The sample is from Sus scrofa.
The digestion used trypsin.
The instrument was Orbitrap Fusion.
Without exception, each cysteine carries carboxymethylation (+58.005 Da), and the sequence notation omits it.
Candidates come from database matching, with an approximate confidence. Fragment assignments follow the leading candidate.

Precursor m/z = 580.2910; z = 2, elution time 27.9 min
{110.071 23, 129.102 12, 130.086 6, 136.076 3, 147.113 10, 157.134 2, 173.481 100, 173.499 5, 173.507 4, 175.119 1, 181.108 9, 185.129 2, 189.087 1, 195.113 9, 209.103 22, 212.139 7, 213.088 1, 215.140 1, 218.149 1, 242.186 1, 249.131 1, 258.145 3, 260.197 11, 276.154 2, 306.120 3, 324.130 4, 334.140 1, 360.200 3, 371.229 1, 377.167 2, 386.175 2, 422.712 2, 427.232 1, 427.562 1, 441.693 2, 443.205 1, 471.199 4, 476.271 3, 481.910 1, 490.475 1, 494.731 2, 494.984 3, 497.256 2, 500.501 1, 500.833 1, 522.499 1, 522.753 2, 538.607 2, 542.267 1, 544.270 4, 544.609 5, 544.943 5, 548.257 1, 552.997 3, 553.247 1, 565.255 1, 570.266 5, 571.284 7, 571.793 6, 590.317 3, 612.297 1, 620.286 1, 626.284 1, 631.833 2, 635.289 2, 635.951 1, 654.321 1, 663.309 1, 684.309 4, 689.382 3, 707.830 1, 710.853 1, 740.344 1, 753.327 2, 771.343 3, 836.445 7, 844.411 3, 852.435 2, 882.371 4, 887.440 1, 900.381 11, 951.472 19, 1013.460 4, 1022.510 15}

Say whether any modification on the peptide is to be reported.
None to report.

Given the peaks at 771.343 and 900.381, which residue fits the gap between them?
A difference of 129.038 is observed; it matches glutamate (E), residue mass 129.043.

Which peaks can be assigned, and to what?
147.113  y1
260.197  y2
476.271  y4
590.317  y5
689.382  y6
836.445  y7
951.472  y8
1022.510  y9
209.103  b2
324.130  b3
471.199  b4
570.266  b5
684.309  b6
771.343  b7
386.175  b7^2
900.381  b8
1013.460  b9
129.102  y1-H2O
130.086  y1-NH3
242.186  y2-H2O
371.229  y3-H2O
306.120  b3-H2O
334.140  b6-NH3^2
753.327  b7-H2O
377.167  b7-H2O^2
882.371  b8-H2O
441.693  b8-H2O^2
181.108  a2
443.205  a4
571.284  precursor-H2O^2
110.071  imm(H)

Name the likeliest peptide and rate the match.
HADFVNSELK, probability 99%

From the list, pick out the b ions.
b2, b3, b4, b5, b6, b7, b8 and b9.